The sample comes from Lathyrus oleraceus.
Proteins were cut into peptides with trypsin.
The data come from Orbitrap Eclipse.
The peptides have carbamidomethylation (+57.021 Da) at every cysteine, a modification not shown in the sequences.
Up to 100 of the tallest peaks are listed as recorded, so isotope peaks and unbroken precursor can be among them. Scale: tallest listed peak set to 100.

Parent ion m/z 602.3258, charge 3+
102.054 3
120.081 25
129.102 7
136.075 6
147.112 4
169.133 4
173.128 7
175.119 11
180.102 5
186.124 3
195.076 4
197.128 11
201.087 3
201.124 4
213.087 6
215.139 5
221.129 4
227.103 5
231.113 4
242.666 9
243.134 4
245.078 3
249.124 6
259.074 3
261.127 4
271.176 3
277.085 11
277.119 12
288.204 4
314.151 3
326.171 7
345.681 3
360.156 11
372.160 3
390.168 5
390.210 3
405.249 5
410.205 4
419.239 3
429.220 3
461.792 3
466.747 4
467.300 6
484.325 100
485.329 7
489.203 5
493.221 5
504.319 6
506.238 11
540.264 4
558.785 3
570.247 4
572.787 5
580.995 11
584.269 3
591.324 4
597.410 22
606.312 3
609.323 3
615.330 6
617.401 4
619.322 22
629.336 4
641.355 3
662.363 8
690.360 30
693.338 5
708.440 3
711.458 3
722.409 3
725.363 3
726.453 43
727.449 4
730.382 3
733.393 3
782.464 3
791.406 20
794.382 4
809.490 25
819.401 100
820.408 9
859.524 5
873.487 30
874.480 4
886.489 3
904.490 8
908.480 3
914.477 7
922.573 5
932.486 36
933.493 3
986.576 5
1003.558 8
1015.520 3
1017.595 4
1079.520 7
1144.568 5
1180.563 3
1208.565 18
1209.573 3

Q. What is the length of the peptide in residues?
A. 15 residues.

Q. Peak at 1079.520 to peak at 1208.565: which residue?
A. The difference is 129.045, which corresponds to glutamate (E), residue mass 129.043.

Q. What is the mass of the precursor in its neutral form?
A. Neutral mass = 3 × (m/z − 1.00728) = 1803.956 Da.

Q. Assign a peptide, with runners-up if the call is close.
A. {"RYGELAEIM[Oxidation]EIPVLR": "very high, 99%"}

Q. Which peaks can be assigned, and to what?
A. 484.325 is y4, 819.401 is b7, 726.453 is y6, 932.486 is b8, 873.487 is y7, 690.360 is b6, 809.490 is y7-CH4SO, 597.410 is y5, 619.322 is b5, 791.406 is a7, 1208.565 is b10, 175.119 is y1, 506.238 is b4, 277.085 is M[Oxidation]E internal, 580.995 is parent-CH4SO 3+, 197.128 is PV internal, 820.408 is b7 isotope, 242.666 is y4 2+, 904.490 is a8, 662.363 is a6, 485.329 is y4 isotope, 1079.520 is b9, 914.477 is b8-H2O, 467.300 is y4-NH3, 136.075 is Imm-Y, 922.573 is y8-CH4SO, 390.168 is EIM[Oxidation] internal, 215.139 is EL-CO internal, 1144.568 is b10-CH4SO, 986.576 is y8, 410.205 is b7 2+, 540.264 is b9 2+, 288.204 is y2, 169.133 is PV-CO internal, 243.134 is EL internal, 261.127 is IM[Oxidation] internal, 591.324 is a5, 466.747 is b8 2+, 1180.563 is a10, 259.074 is M[Oxidation]E-H2O internal, 271.176 is y2-NH3, 345.681 is b6 2+, 933.493 is b8 isotope, 201.087 is AE internal, 372.160 is EIM[Oxidation]-H2O internal, 1015.520 is b9-CH4SO, 708.440 is y6-H2O, 102.054 is Imm-E, 1209.573 is b10 isotope